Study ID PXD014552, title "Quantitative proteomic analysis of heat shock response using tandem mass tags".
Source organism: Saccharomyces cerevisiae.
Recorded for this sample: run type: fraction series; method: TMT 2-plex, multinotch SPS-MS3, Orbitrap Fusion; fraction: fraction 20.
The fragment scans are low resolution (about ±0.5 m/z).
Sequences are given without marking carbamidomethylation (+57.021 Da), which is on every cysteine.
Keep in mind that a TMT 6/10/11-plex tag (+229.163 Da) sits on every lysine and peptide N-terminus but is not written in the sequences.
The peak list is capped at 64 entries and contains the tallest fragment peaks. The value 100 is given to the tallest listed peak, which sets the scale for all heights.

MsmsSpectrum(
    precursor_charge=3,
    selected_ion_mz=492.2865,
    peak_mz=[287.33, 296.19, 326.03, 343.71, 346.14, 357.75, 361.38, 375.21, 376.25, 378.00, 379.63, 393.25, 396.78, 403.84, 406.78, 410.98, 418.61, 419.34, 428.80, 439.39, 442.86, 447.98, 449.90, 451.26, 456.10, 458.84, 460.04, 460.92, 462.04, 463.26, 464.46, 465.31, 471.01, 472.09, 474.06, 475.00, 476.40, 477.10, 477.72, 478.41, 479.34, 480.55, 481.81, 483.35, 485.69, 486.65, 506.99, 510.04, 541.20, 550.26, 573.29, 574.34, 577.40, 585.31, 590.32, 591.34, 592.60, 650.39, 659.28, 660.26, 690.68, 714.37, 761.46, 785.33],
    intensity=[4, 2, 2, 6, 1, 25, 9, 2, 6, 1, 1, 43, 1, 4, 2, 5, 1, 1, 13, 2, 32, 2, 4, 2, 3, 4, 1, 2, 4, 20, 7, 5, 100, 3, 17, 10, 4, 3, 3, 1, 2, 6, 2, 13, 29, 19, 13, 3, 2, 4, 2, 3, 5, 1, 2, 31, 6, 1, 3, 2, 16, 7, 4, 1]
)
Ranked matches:
* M(ox)SLHAVQSK [very high]
Elemental formula: C58[13C]8H113N15[15N]2O18S
Precursor error: -0.2 ppm
Matched intensity: 36%
Backbone bonds with an ion: 6 of 8
Organism: Saccharomyces cerevisiae
Precursor neutral mass: 1473.838 Da
Residues the ladder does not order: M1-L3
Fragment ions:
* 357.75 = b4^2+
* 376.25 = y1
* 393.25 = b5^2+
* 442.86 = b6^2+
* 449.90 = y6^2+
* 463.26 = y2
* 506.99 = b7^2+
* 574.34 = y3-NH3
* 577.40 = b3
* 591.34 = y3
* 714.37 = b4
* 761.46 = y5